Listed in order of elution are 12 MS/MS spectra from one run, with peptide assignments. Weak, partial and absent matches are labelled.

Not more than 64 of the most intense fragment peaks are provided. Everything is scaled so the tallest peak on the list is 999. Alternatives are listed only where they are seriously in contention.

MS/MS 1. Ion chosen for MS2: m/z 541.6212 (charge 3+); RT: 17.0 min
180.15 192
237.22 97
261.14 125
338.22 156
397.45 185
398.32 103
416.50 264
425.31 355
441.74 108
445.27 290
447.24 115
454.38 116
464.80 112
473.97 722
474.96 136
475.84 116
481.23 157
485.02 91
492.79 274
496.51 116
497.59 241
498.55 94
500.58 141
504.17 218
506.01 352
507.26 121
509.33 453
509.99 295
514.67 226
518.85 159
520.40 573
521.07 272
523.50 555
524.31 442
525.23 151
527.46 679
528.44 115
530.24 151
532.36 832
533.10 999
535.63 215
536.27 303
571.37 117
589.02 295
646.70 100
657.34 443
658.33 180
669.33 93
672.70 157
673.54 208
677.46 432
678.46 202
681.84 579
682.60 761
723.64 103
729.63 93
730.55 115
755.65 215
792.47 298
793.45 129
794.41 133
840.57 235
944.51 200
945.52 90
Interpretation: IM[+15.9949]ADKQKN[+0.9840]GIKVNF - 98%
Modified residues: oxidation on M2 and deamidation on N8
Calculated mass: 1621.8498 Da
Backbone bonds with an ion: 8 of 13
Ions assigned: 261.14 (b(2)) | 416.50 (b(7)^2) | 447.24 (b(4)) | 473.97 (b(8)^2) | 504.17 (y(13)^3) | 507.26 (y(4)) | 589.02 (y(10)^2) | 646.70 (y(11)^2) | 677.46 (y(6)) | 678.46 (y(6) iso1) | 681.84 (y(12)^2) | 729.63 (b(13)^2) | 755.65 (y(13)^2) | 792.47 (y(7)) | 793.45 (y(7) iso1)

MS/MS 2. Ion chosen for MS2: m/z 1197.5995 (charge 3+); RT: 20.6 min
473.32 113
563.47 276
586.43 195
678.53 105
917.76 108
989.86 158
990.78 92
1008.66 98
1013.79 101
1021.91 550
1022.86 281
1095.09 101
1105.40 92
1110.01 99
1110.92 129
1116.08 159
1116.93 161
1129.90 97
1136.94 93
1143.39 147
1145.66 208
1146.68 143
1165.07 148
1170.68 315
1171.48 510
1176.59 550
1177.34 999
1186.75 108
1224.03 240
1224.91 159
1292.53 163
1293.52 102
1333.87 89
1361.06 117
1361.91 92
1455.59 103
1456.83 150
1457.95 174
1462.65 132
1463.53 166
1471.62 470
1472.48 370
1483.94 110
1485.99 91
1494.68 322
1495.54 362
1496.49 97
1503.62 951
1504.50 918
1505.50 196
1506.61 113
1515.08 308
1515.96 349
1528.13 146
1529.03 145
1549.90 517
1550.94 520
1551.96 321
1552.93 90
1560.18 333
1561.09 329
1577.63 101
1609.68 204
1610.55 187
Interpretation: NMKVLPGMHHPIQM[+15.9949]KPADSEKNNAVEDRKLF - 85%
Modified residues: oxidation on M14
Calculated mass: 3589.7956 Da
Backbone bonds with an ion: 12 of 30
Ions assigned: 473.32 (b(4)) | 563.47 (y(4)) | 586.43 (b(5)) | 678.53 (y(5)) | 1008.66 (b(9)) | 1021.91 (b(18)^2) | 1129.90 (b(20)^2) | 1145.66 (b(10)) | 1146.68 (b(10) iso1) | 1224.03 (y(21)^2) | 1292.53 (y(22)^2) | 1333.87 (y(11)) | 1361.06 (y(23)^2) | 1462.65 (y(12)) | 1483.94 (b(13)) | 1503.62 (y(26)^2) | 1515.08 (b(27)^2) | 1549.90 (y(13)) | 1550.94 (y(13) iso1) | 1560.18 (y(27)^2) | 1609.68 (y(28)^2)

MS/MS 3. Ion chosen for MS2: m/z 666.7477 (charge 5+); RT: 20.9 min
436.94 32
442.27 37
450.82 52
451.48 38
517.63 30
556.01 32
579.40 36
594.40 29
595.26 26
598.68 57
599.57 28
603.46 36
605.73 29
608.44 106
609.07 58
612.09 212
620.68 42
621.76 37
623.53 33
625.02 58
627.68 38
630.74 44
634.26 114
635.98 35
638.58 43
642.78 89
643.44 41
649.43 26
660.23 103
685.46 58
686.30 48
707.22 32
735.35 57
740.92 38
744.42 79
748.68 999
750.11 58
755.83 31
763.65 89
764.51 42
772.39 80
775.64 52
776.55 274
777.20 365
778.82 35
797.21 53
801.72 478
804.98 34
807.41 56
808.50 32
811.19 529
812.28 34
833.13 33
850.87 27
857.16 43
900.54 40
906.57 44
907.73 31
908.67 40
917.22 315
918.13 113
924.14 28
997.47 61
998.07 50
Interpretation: KVLPGMHHPIQMKPADSEKNNAVEDRKLF - 90%
Modified residues: none
Calculated mass: 3328.7173 Da
Backbone bonds with an ion: 5 of 28
Ions assigned: 608.44 (b(6)-H2O) | 763.65 (b(7)) | 764.51 (b(7) iso1) | 807.41 (y(6)) | 808.50 (y(6) iso1) | 811.19 (y(21)^3) | 900.54 (b(8)) | 906.57 (y(7)) | 907.73 (y(7) iso1) | 917.22 (y(16)^2)

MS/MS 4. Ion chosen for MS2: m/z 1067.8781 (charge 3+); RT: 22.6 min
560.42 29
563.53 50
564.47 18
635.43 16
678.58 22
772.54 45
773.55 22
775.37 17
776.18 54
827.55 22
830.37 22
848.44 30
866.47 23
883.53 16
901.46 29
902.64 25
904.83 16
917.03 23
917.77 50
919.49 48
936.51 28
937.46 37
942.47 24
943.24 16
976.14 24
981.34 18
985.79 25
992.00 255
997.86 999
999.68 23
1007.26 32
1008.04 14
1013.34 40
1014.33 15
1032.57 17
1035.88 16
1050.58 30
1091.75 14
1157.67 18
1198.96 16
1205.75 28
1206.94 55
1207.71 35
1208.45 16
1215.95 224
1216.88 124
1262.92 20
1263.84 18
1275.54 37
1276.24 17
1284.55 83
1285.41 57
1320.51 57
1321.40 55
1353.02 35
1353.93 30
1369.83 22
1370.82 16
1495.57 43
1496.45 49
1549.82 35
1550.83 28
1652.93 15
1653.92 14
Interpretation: VLPGMHHPIQMKPADSEKNNAVEDRKLF - 90%
Modified residues: none
Calculated mass: 3200.6223 Da
Backbone bonds with an ion: 8 of 27
Ions assigned: 563.53 (y(4)) | 564.47 (y(4) iso1) | 678.58 (y(5)) | 772.54 (b(7)) | 773.55 (b(7) iso1) | 917.03 (y(16)^2) | 1205.75 (y(10)) | 1215.95 (y(21)^2) | 1284.55 (y(22)^2) | 1320.51 (b(24)^2) | 1369.83 (b(12)) | 1370.82 (b(12) iso1) | 1495.57 (y(26)^2) | 1549.82 (y(13)) | 1550.83 (y(13) iso1) | 1652.93 (b(15)) | 1653.92 (b(15) iso1)

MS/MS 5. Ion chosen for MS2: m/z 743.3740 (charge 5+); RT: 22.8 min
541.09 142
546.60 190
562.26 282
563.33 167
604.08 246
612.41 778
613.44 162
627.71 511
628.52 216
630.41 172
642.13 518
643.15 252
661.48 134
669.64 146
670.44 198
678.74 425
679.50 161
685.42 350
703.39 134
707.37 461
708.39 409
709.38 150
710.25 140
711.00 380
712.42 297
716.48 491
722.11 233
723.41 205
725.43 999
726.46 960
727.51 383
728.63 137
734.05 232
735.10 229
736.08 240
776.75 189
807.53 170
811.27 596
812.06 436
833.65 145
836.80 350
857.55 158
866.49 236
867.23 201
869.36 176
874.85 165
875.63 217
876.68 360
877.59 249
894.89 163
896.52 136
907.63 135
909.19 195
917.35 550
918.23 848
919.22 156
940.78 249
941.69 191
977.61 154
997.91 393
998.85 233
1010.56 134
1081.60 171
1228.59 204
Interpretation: HNMKVLPGMHHPIQMKPADSEKNN[+0.9840]AVEDRKLF - 40% or HNMKVLPGMHHPIQMKPADSEKN[+0.9840]NAVEDRKLF - 30%
The peaks do not settle the modification site.
Ions assigned under the best match: 627.71 (b(16)^3) | 642.13 (b(11)^2) | 723.41 (b(6)) | 807.53 (y(6)) | 811.27 (y(21)^3 or b(14)^2) | 833.65 (y(14)^2) | 836.80 (b(22)^3) | 876.68 (b(15)^2) | 917.35 (y(16)^2) | 940.78 (b(16)^2) | 977.61 (y(8))

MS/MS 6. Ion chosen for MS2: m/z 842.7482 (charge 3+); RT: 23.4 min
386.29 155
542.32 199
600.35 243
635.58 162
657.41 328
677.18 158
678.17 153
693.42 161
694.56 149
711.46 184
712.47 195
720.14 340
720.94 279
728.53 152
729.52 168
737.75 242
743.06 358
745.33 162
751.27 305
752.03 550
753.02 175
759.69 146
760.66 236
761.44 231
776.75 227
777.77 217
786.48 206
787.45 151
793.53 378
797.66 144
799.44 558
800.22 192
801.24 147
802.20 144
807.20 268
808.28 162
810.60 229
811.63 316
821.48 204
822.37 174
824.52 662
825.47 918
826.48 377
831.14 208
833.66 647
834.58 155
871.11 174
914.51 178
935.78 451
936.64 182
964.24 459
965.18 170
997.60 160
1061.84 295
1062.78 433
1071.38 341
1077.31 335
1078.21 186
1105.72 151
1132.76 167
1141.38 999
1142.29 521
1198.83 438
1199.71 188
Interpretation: N[+0.9840]QNLLTQQSIGAAGSQKEGPEGANL - 40% or NQN[+0.9840]LLTQQSIGAAGSQKEGPEGANL - 30% or NQNLLTQQ[+0.9840]SIGAAGSQKEGPEGANL - 5% or NQNLLTQ[+0.9840]QSIGAAGSQKEGPEGANL - 5%
The peaks do not settle the modification site.
Ions assigned under the best match: 600.35 (y(6)) | 635.58 (b(12)^2) | 657.41 (y(7)) | 693.42 (y(15)^2) | 743.06 (b(15)^2) | 786.48 (y(8)) | 793.53 (y(17)^2) | 807.20 (b(16)^2) | 871.11 (b(17)^2) | 914.51 (y(9)) | 935.78 (b(18)^2) | 964.24 (b(19)^2) | 1077.31 (b(21)^2) | 1105.72 (b(22)^2) | 1141.38 (b(23)^2)

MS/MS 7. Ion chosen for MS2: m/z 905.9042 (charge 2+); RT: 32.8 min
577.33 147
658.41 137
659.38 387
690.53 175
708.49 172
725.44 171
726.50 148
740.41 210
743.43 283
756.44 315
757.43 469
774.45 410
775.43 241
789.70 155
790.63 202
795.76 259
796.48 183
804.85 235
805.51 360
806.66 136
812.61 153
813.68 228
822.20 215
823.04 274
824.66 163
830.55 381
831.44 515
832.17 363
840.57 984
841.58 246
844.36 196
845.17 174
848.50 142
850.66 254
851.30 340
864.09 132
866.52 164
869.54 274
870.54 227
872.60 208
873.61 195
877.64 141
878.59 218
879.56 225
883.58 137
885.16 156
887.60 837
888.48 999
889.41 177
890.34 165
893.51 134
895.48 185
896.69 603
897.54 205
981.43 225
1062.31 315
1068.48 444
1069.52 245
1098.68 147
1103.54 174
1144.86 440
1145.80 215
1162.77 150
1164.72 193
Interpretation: NGGLGSSGLSN[+0.9840]GTGSTMEAL - 60%
Ions assigned: 708.49 (y(7)) | 725.44 (b(9)-H2O) | 743.43 (b(9)) | 830.55 (b(10)) | 866.52 (y(9)) | 896.69 (p-H2O^2) | 981.43 (y(10)) | 1068.48 (y(11)) | 1069.52 (y(11) iso1) | 1103.54 (b(13))

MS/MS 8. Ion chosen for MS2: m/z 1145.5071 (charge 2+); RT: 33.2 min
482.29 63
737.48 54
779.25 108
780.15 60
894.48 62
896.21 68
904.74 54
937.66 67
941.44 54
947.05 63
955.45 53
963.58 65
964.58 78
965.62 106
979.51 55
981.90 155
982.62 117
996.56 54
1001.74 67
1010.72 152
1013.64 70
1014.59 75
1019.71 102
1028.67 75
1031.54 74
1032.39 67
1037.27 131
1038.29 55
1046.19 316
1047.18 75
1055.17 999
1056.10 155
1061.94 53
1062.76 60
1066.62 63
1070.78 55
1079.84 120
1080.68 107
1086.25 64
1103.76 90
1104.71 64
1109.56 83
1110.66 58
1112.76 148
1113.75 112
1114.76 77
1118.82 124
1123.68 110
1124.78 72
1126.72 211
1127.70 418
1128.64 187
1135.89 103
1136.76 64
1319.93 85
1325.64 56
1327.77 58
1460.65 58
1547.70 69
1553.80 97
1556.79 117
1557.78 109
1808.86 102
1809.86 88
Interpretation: NGGLGSSGLSN[+0.9840]GTGSTM[+15.9949]EALTQAY - 55%
Ions assigned: 482.29 (y(4)) | 1327.77 (y(13)-H2O) | 1460.65 (y(14)) | 1547.70 (y(15)) | 1808.86 (b(20)) | 1809.86 (b(20) iso1)

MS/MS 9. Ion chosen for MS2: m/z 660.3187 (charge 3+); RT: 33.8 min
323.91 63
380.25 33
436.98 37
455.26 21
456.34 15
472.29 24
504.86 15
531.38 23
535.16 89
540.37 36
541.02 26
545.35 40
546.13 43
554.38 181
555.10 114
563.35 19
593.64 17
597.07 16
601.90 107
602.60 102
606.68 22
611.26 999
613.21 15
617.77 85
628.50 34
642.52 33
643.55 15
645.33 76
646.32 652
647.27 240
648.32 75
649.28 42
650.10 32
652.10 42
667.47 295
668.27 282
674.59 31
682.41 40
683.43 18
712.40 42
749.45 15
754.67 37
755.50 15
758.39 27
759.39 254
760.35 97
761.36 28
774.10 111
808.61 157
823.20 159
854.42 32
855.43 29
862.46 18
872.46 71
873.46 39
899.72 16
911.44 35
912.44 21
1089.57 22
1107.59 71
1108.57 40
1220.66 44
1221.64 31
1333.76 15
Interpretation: QQNTPIGDGPVLLPDN[+0.9840]HY - 80%
Ions assigned: 380.25 (y(6)^2) | 455.26 (b(4)-NH3) | 472.29 (b(4)) | 535.16 (y(9)^2) | 545.35 (b(11)-H2O^2) | 554.38 (b(11)^2 or y(10)-H2O^2) | 601.90 (b(12)-H2O^2) | 611.26 (b(12)^2) | 646.32 (y(5)) | 647.27 (y(5) iso1) | 667.47 (b(13)^2) | 682.41 (b(6)) | 683.43 (b(6) iso1) | 759.39 (y(6)) | 760.35 (y(6) iso1) | 872.46 (y(7)) | 873.46 (y(7) iso1) | 911.44 (b(9)) | 912.44 (b(9) iso1) | 1089.57 (b(11)-H2O) | 1107.59 (b(11)) | 1220.66 (b(12)) | 1221.64 (b(12) iso1) | 1333.76 (b(13))

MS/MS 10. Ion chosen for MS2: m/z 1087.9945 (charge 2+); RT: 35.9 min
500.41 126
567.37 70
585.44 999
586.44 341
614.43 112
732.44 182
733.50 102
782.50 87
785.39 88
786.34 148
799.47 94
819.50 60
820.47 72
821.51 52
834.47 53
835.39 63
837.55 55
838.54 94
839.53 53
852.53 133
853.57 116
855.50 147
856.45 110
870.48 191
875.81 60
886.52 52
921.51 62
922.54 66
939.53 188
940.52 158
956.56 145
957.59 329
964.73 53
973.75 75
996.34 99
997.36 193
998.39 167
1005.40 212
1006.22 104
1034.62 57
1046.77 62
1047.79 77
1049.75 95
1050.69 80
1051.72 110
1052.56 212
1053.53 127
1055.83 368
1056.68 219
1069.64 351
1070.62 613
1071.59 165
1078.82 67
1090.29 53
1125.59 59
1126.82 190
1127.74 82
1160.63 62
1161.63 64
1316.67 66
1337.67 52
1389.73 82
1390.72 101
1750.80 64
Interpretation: M[+15.9949]NGTLDHPDQPDLDAIKMF with an M+1 precursor - 90%
Modified residues: oxidation on M1
Calculated mass: 2172.9820 Da
Backbone bonds with an ion: 5 of 18
Ions assigned: 785.39 (b(7)) | 819.50 (y(7)-H2O) | 820.47 (y(7)-NH3) | 837.55 (y(7)) | 939.53 (b(17)^2) | 997.36 (b(9)) | 1049.75 (y(9)) | 1050.69 (y(9) iso1) | 1125.59 (b(10)) | 1160.63 (y(10)-NH3) | 1337.67 (b(12)) | 1389.73 (y(12))

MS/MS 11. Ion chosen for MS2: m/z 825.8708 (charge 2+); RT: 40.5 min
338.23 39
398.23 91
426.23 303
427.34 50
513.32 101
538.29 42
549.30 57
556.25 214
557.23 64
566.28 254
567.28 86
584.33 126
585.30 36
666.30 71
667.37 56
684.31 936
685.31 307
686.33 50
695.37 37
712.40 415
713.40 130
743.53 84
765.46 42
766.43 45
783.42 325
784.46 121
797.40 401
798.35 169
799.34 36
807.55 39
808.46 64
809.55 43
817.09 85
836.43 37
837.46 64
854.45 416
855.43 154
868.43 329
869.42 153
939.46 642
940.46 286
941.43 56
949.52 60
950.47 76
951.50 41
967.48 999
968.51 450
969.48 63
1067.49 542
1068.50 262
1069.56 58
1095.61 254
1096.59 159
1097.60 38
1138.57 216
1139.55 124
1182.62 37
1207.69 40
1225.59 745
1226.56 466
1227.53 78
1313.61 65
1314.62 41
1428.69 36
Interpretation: DNPVSAQAAIQSMN[+0.9840]GF - 95%
Modified residues: deamidation on N14
Calculated mass: 1649.7355 Da
Backbone bonds with an ion: 11 of 15
Ions assigned: 338.23 (y(3)) | 398.23 (a(4)) | 426.23 (b(4)) | 427.34 (b(4) iso1) | 513.32 (b(5)) | 538.29 (y(5)-H2O) | 556.25 (y(5)) | 557.23 (y(5) iso1) | 566.28 (b(6)-H2O) | 584.33 (b(6)) | 585.30 (b(6) iso1) | 666.30 (y(6)-H2O) | 684.31 (y(6)) | 685.31 (y(6) iso1) | 695.37 (b(7)-NH3) | 712.40 (b(7)) | 713.40 (b(7) iso1) | 765.46 (b(8)-H2O) | 766.43 (b(8)-NH3) | 783.42 (b(8)) | 784.46 (b(8) iso1) | 797.40 (y(7)) | 798.35 (y(7) iso1) | 817.09 (p-H2O^2) | 836.43 (b(9)-H2O) | 837.46 (b(9)-NH3) | 854.45 (b(9)) | 855.43 (b(9) iso1) | 868.43 (y(8)) | 869.42 (y(8) iso1) | 939.46 (y(9)) | 940.46 (y(9) iso1) | 949.52 (b(10)-H2O) | 950.47 (b(10)-NH3) | 951.50 (b(10)-NH3 iso1) | 967.48 (b(10)) | 968.51 (b(10) iso1) | 1067.49 (y(10)) | 1068.50 (y(10) iso1) | 1095.61 (b(11)) | 1096.59 (b(11) iso1) | 1138.57 (y(11)) | 1139.55 (y(11) iso1) | 1182.62 (b(12)) | 1207.69 (y(12)-H2O) | 1225.59 (y(12)) | 1226.56 (y(12) iso1) | 1313.61 (b(13)) | 1314.62 (b(13) iso1) | 1428.69 (b(14))

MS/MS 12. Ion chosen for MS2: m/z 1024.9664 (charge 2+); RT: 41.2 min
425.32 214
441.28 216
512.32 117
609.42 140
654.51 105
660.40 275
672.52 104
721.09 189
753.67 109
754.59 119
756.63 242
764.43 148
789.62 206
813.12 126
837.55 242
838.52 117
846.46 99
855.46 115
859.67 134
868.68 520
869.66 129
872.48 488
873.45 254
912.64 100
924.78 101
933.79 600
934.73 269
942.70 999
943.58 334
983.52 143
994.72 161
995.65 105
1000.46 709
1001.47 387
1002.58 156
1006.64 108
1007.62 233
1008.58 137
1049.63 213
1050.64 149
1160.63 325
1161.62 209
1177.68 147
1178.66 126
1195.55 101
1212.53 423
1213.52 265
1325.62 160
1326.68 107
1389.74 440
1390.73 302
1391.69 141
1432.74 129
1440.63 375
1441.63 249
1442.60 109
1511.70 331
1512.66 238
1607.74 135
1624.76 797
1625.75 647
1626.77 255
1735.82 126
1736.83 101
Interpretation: NGTLDHPDQPDLDAIKMF with a sodium ion in place of a proton (+21.982 Da) (unlocalised) - 90%
Ions assigned: 425.32 (y(3)) | 609.42 (y(5)) | 660.40 (b(6)) | 721.09 (b(13)^2) | 756.63 (b(14)^2) | 813.12 (b(15)^2) | 837.55 (y(7)) | 838.52 (y(7) iso1) | 855.46 (b(8)-NH3) | 872.48 (b(8)) | 873.45 (b(8) iso1) | 942.70 (b(17)^2) | 983.52 (b(9)-NH3) | 1000.46 (b(9)) | 1001.47 (b(9) iso1) | 1049.63 (y(9)) | 1050.64 (y(9) iso1) | 1160.63 (y(10)-NH3) | 1161.62 (y(10)-NH3 iso1) | 1177.68 (y(10)) | 1178.66 (y(10) iso1) | 1195.55 (b(11)-NH3) | 1212.53 (b(11)) | 1213.52 (b(11) iso1) | 1325.62 (b(12)) | 1326.68 (b(12) iso1) | 1389.74 (y(12)) | 1390.73 (y(12) iso1) | 1440.63 (b(13)) | 1441.63 (b(13) iso1) | 1511.70 (b(14)) | 1512.66 (b(14) iso1) | 1607.74 (b(15)-NH3) | 1624.76 (b(15)) | 1625.75 (b(15) iso1) | 1735.82 (b(16)-NH3) | 1736.83 (b(16)-NH3 iso1)

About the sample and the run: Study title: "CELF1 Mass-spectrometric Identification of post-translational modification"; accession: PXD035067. The sample analysed here came from Homo sapiens. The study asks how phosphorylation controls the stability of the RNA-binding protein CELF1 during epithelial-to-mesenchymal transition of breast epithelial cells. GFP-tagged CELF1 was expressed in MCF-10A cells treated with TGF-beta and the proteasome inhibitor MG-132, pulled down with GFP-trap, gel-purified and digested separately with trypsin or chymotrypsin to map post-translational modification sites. GFP-trap immunoprecipitation of GFP-CELF1, SDS-PAGE gel excision (50-120 kDa), trypsin or chymotrypsin digestion; nano-LC C18 45 min gradient, Orbitrap Fusion Lumos DDA top 30, CID ion trap MS/MS; Mascot search with phospho and GlyGly modifications. Protein cleavage by chymotrypsin. Precursors were fragmented using CID; instrument: Orbitrap Fusion Lumos. MS2 resolution: low (0.5 m/z tolerance).